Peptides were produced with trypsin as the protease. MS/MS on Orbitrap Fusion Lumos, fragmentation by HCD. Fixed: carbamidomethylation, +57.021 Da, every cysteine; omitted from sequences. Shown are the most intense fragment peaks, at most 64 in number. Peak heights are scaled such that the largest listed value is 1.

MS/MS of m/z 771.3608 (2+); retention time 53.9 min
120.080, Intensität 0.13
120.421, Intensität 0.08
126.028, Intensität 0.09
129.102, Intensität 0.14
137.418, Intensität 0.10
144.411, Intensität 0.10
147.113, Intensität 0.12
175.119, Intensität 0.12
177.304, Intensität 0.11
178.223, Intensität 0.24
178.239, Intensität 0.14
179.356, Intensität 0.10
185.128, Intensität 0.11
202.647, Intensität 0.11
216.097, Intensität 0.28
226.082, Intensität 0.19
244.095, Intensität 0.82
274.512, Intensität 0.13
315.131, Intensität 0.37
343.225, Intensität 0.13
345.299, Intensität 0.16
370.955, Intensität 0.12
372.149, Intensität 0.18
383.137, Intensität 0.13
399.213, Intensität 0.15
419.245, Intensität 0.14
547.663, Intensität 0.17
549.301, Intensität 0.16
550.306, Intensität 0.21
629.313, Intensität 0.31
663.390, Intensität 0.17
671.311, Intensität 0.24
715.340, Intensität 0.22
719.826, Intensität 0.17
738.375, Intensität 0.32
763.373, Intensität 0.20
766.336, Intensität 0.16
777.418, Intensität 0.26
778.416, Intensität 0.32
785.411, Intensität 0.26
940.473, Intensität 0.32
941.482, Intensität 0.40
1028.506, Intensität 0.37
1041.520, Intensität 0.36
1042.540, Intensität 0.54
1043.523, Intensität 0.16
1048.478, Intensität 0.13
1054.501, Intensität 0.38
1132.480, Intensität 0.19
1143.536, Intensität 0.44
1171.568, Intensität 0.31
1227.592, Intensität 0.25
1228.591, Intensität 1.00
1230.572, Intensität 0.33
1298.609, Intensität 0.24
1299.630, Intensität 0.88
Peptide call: NEAGETYDLSSLSR
Confidence: 0.99
Calculated monoisotopic mass: 1540.7005 Da
Matched intensity: 25%
Bonds covered: 8 of 13
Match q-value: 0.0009
Peaks accounted for:
mz,ion
175.119,y1
216.097,a2
226.082,b2-H2O
244.095,b2
315.131,b3
372.149,b4
549.301,y5
777.418,y7
940.473,y8
1041.520,y9
1227.592,y11
1298.609,y12